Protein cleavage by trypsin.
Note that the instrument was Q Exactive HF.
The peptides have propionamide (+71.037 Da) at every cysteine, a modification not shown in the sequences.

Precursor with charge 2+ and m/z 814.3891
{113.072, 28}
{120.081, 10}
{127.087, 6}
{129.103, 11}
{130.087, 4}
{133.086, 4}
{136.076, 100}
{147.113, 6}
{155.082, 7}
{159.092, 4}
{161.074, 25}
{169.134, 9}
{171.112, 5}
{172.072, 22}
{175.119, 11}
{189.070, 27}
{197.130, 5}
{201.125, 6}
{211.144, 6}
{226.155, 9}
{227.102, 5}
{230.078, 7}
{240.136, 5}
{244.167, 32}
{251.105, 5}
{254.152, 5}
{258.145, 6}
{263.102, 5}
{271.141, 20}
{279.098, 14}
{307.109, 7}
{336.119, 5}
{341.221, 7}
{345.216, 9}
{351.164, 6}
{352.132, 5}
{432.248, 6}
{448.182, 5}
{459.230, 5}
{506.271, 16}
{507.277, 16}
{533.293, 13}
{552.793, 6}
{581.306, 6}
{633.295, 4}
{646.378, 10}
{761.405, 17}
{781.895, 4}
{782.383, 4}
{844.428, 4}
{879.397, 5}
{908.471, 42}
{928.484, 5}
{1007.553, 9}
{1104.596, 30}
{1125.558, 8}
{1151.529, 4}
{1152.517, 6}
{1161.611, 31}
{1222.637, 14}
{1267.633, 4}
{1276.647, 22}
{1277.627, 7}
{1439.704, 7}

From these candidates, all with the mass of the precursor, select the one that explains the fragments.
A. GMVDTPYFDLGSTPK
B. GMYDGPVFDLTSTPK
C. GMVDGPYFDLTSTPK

(B)

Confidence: 99%
Explained peaks: Imm-Y at 136.08, y8 at 908.47, y2 at 244.17, y11 at 1161.61, y10 at 1104.60, b2 at 189.07, a2 at 161.07, y12 at 1276.65, y7 at 761.41, YD internal at 279.10, y5 at 533.29, y1-H2O at 129.10, Imm-F at 120.08, y6 at 646.38, y2-H2O at 226.16, PV-CO internal at 169.13, y9 at 1007.55, y3 at 345.22, y13 at 1439.70, GP internal at 155.08, y1 at 147.11, y4 at 432.25, y11^2+ at 581.31, y10^2+ at 552.79, GP-CO internal at 127.09, YDG internal at 336.12, b3 at 352.13, YD-CO internal at 251.11, PV internal at 197.13, GPV internal at 254.15, FD internal at 263.10, y1-NH3 at 130.09